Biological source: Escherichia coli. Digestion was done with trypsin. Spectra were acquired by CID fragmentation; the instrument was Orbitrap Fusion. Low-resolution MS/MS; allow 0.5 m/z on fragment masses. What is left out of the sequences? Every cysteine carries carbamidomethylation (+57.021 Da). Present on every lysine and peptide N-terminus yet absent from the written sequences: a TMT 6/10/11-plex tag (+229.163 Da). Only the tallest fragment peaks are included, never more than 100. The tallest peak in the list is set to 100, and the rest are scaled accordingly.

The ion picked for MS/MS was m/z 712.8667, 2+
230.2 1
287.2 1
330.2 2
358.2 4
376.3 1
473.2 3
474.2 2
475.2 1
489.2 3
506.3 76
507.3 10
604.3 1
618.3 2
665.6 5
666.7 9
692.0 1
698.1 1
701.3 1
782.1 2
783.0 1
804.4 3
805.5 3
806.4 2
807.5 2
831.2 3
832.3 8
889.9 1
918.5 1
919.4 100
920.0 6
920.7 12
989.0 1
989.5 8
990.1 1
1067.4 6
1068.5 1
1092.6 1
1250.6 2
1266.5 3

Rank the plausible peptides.
1) GAPYWDPYAR: firm

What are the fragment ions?
287.2 = b1 | 330.2 = a2 | 358.2 = b2 | 489.2 = y4-NH3 | 506.3 = y4 | 507.3 = y4 M+1 | 804.4 = b5 | 919.4 = b6 | 1067.4 = y8 | 1068.5 = y8 M+1 | 1250.6 = b9